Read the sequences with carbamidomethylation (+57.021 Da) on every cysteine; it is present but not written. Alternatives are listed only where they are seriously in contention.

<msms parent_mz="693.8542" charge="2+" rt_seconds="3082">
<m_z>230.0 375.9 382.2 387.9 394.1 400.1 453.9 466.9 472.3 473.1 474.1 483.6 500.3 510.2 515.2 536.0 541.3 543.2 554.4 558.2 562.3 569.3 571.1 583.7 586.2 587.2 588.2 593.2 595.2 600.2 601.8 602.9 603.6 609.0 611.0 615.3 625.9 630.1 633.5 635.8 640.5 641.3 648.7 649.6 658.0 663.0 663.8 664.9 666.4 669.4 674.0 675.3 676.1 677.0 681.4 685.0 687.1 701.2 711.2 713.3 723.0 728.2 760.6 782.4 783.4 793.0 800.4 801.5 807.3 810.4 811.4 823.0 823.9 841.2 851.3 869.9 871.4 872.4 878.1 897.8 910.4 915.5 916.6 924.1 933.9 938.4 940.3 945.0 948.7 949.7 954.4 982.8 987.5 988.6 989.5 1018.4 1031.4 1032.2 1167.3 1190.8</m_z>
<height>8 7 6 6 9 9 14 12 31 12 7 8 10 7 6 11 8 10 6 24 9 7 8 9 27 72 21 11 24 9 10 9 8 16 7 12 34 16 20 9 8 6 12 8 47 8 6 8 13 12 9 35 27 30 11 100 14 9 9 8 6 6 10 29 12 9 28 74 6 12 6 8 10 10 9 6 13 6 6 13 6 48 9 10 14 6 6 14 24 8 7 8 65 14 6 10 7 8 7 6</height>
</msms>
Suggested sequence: AVTQWTLDPAER 99%
Cleavages seen: 5 of 11; Residues the ladder does not order: A1-V2, T3-Q4, T6-L7, P9-R12
Ion assignments: 472.3 (y4), 587.2 (y5), 801.5 (y7), 987.5 (y8), 609.0 (y10(2+)), 400.1 (b4), 586.2 (b5), 800.4 (b7), 915.5 (b8), 382.2 (b4-H2O), 669.4 (b6-H2O), 782.4 (b7-H2O), 685.0 (p-H2O(2+)), 473.1 (y4 M+1), 588.2 (y5 M+1), 916.6 (b8 M+1), 988.6 (y8 M+1)

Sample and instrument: Peptides were generated by digestion with trypsin. Fragmented by CID. Fragment m/z values are accurate only to about 0.5.